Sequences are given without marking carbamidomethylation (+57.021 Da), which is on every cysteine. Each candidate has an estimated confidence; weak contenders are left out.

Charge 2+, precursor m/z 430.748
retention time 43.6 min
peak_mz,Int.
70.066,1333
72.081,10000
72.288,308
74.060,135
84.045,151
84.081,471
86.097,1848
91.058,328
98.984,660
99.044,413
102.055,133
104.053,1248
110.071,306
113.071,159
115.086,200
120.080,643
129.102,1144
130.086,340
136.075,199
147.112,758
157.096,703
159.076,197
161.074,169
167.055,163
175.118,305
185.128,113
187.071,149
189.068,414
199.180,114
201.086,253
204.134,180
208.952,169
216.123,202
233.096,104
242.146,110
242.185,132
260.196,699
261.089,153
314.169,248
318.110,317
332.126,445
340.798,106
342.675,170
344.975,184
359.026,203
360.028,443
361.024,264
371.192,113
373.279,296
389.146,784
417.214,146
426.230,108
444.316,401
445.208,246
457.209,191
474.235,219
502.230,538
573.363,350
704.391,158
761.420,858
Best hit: VGMEALIK
Posterior probability: 99%
Lower-ranked matches: none
PTMs: none; Molecular formula: C38H69N9O11S; From protein: Mercuric transport protein periplasmic component (merP, A0A0K2GAJ4); Residues: 91-98
Peak labels:
imm V 72.081
imm L/I 86.097
imm M 104.053
a2 129.102
y7 761.420
int(GMEA) 389.146
y1 147.112
b2 157.096
y2 260.196
imm K-NH3 84.081
int(MEA) 332.126
int(GM) 189.068
y4 444.316
y5 573.363
y1-NH3 130.086
int(GME) 318.110
y3 373.279
int(EA) 201.086
int(EAL) 314.169
int(MEAL) 445.208
int(GM-CO) 161.074
int(ME) 261.089
imm E-H2O 84.045
imm E 102.055
y2-H2O 242.185
int(AL) 185.128
int(ME-CO) 233.096

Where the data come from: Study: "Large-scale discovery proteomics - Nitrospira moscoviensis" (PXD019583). The sample comes from Nitrospira moscoviensis. Sample details: run type: fraction series; strain: M-1; genome: NZ_CP011801.1; material: cells; medium: NOB mineral salts medium with nitrite; setting: membrane bioreactor, steady state; extract: soluble protein fraction, high pH reversed-phase fractionated; fraction: high pH fraction 4. Peptides were generated by digestion with trypsin. Mass spectrometer: Q Exactive.